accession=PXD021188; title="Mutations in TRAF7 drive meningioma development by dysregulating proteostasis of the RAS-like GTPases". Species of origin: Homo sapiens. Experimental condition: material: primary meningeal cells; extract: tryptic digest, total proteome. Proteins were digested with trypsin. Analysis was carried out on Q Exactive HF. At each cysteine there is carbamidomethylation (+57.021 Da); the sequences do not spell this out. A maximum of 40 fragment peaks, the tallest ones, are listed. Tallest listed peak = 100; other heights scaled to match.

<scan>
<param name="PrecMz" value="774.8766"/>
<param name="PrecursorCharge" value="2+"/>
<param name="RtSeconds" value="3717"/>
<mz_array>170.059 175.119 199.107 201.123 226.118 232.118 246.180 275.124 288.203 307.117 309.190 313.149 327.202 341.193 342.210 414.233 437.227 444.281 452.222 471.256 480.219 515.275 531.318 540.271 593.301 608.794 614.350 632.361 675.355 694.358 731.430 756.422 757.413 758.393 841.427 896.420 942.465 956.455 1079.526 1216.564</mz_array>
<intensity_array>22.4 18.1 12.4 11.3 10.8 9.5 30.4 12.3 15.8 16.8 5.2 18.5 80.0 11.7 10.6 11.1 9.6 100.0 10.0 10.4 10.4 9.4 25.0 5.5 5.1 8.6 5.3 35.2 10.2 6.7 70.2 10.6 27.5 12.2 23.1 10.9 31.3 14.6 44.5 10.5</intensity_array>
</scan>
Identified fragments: 1079.53 is b9, 956.46 is y8, 341.19 is y3, 201.12 is a2, 480.22 is b4, 452.22 is y4-H2O, 540.27 is b9++, 593.30 is b5
Suggested sequence: DLNHICVINEHGK
Estimated confidence: probable
PTMs: only the fixed ones
Formula: C65H105N21O21S
Precursor error: -8.3 ppm
Taxon: Homo sapiens